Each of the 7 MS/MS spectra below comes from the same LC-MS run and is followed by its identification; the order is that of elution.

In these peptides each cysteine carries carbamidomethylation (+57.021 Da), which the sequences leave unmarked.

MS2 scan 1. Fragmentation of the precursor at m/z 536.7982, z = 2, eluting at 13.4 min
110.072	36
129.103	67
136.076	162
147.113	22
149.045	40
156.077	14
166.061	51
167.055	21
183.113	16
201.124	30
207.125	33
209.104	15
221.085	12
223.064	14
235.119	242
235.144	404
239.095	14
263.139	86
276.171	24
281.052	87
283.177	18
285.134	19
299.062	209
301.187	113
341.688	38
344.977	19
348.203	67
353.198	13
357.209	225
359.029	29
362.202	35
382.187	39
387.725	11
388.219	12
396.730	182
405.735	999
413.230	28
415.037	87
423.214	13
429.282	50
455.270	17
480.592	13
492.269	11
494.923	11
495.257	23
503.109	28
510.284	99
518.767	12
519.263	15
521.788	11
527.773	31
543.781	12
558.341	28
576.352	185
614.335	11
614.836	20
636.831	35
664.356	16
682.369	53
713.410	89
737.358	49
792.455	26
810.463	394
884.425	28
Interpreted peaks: y1 147.113; y3 301.187; y4 429.282; y5 576.352; y6 713.410; y6 2+ 357.209; y7 810.463; y7 2+ 405.735; y8 2+ 455.270; b2 263.139; y1-H2O 129.103; y3-H2O 283.177; a2 235.144; PH-CO internal 207.125; PH internal 235.119; FK internal 276.171; HF internal 285.134; PHF internal 382.187; HFK internal 413.230; PHFK internal 510.284; PHFKPG internal 664.356; H immonium 110.072; Y immonium 136.076
Proposed peptide: YVPHFKPGK, 0.99

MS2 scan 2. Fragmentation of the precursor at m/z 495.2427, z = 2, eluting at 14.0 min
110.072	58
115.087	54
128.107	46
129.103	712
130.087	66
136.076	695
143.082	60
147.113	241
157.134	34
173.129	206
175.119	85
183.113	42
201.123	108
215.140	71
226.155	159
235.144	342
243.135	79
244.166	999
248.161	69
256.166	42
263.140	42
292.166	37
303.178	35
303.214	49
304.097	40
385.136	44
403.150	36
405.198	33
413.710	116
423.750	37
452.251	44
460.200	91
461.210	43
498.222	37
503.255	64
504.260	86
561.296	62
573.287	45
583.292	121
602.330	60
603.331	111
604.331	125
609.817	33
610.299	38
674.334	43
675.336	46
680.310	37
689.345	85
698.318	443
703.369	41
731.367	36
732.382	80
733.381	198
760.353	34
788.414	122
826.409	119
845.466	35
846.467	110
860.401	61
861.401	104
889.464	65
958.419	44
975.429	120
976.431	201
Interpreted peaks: y1 147.113; y2 248.161; y4 452.251; y5 583.292; y6 698.318; y7 826.409; y7 2+ 413.710; b2 292.166; y1-H2O 129.103; y1-NH3 130.087; y6-H2O 680.310; y7-NH3 2+ 405.198; DMG internal 304.097; Y immonium 136.076
Proposed peptide: YKDMGFTK, 0.99
Probably mixed in: AALEVAEQR [z=2] - b2 143.082; y1 175.119; b3 256.166; y2 303.178; y4 503.255; y5 602.330; y6 731.367

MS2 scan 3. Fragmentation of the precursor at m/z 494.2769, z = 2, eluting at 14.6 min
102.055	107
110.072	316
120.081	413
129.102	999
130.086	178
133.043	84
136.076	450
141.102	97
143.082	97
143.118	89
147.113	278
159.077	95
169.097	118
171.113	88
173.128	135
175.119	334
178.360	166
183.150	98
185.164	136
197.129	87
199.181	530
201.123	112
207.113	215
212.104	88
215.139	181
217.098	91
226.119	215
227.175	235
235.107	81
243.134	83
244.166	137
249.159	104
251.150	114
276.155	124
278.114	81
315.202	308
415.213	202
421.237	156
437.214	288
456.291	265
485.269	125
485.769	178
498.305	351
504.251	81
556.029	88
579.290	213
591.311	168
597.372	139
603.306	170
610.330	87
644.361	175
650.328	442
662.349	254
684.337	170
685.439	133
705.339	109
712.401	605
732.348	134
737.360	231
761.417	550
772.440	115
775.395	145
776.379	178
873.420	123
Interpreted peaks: y2 276.155; b4 498.305; b5 597.372; b6 712.401; precursor-H2O 2+ 485.269; precursor-NH3 2+ 485.769; E immonium 102.055
Proposed peptide: RILDVDKE, 0.90

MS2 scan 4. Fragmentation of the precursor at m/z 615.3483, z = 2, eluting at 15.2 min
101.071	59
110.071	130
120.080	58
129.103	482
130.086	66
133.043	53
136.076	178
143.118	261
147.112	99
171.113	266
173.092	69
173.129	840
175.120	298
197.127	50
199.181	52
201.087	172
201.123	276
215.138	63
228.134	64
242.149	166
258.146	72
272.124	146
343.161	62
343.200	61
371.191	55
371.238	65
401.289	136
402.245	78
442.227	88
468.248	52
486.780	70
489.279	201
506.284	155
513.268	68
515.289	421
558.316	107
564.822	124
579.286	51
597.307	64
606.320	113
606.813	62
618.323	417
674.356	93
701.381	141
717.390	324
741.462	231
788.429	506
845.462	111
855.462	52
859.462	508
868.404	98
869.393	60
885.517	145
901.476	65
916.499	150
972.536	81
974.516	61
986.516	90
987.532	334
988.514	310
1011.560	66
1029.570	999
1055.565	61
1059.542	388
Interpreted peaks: y1 175.120; y6 741.462; y6 2+ 371.238; y8 885.517; y9 972.536; y9 2+ 486.780; y10 1029.570; y10 2+ 515.289; y11 2+ 564.822; b2 201.123; b3 258.146; b11 1055.565; y10-H2O 1011.560; y10-H2O 2+ 506.284; a2 173.129
Proposed peptide: TVGSGSPLKIDR, 0.99

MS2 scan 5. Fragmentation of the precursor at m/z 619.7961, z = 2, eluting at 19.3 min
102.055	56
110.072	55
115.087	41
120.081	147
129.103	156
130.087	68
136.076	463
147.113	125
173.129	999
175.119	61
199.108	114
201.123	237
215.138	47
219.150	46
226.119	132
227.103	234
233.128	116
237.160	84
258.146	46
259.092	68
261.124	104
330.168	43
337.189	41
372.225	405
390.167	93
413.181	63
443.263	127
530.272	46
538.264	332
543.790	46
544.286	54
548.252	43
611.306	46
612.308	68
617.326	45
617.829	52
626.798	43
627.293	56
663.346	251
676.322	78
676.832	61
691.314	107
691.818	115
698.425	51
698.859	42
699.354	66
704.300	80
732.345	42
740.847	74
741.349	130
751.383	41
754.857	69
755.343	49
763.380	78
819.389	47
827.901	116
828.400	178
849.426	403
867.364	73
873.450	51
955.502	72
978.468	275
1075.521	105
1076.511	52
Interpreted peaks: y1 147.113; y3 372.225; y4 443.263; y6 663.346; y7 849.426; y8 978.468; y9 1075.521; y9 2+ 538.264; b2 261.124; b3 390.167; b7 867.364; y1-H2O 129.103; y1-NH3 130.087; y2-NH3 258.146; a2 233.128; PEW internal 413.181; PEWGYA internal 704.300; E immonium 102.055; Y immonium 136.076
Proposed peptide: YPEWGYAPQK, 0.99

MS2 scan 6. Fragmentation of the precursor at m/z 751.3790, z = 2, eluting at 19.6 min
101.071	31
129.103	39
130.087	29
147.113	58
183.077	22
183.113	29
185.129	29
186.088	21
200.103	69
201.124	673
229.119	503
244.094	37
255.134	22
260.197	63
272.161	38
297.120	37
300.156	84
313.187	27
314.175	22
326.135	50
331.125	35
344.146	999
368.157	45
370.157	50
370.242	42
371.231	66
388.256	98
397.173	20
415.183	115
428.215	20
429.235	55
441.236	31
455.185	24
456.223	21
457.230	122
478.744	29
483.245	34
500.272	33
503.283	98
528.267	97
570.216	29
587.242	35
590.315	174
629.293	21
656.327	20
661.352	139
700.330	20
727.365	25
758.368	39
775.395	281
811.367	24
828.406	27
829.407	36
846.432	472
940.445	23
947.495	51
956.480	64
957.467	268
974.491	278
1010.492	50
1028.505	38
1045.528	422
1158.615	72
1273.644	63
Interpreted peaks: y1 147.113; y2 260.197; y3 388.256; y4 503.283; y5 590.315; y6 661.352; y7 775.395; y8 846.432; y9 974.491; y10 1045.528; y11 1158.615; y12 1273.644; b2 229.119; b3 344.146; b4 457.230; b5 528.267; b6 656.327; b7 727.365; y1-H2O 129.103; y1-NH3 130.087; y3-NH3 371.231; y7-NH3 758.368; y8-NH3 829.407; y9-H2O 956.480; y9-NH3 957.467; y9-H2O 2+ 478.744; y10-NH3 1028.505; b3-H2O 326.135; a2 201.124; a4 429.235; a5 500.272; LA internal 185.129; AN internal 186.088; AQ internal 200.103; DQ internal 244.094; DLA internal 300.156; LAQ internal 313.187; SDQ internal 331.125; DLAQ internal 428.215; Q immonium 101.071
Proposed peptide: DLDLAQANASDQLK, 0.99

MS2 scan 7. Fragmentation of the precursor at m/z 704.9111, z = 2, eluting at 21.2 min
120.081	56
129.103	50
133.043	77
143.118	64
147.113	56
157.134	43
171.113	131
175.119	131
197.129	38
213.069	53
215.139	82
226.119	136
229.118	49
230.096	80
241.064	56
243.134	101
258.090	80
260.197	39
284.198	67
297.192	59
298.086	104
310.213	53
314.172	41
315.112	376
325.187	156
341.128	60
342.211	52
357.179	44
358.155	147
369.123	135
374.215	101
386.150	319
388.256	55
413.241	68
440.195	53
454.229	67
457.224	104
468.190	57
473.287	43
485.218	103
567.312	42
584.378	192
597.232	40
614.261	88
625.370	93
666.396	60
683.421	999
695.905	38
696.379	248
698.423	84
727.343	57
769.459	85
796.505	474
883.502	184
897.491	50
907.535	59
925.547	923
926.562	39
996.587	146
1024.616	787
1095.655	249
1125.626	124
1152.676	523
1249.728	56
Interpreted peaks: y1 147.113; y2 260.197; y3 388.256; y5 584.378; y6 698.423; y7 769.459; y8 883.502; y9 996.587; y10 1125.626; b2 171.113; b3 284.198; b4 413.241; y1-H2O 129.103; a2 143.118; precursor-H2O 2+ 695.905
Proposed peptide: VAIELNANPVQLK, 0.90
Probably mixed in: CPGAVELPLVAQR [z=2] - y1 175.119; b2 258.090; b3 315.112; y3 374.215; b4 386.150; y4 473.287; b5 485.218; b6 614.261; y6 683.421; b7 727.343; y7 796.505; y8 925.547; y9 1024.616; y10 1095.655; y11 1152.676; y12 1249.728

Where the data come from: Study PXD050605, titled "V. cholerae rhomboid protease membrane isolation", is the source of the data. Material from Vibrio cholerae O1 biovar El Tor str. N16961 was analysed. The protein sample was treated with trypsin for digestion. The instrument was Orbitrap Fusion Lumos.